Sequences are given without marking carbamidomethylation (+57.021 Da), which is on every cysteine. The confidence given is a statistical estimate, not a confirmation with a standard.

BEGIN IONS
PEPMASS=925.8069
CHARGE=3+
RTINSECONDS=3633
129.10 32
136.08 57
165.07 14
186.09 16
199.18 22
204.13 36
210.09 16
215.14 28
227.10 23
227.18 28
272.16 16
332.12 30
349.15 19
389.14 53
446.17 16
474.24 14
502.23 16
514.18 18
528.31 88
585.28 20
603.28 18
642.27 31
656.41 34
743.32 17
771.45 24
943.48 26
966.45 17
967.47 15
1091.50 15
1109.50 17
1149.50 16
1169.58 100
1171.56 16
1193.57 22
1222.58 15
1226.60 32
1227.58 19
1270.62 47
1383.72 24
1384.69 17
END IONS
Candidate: unassigned

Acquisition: Enzyme: trypsin. Acquisition details: instrument Q Exactive, fragmentation HCD.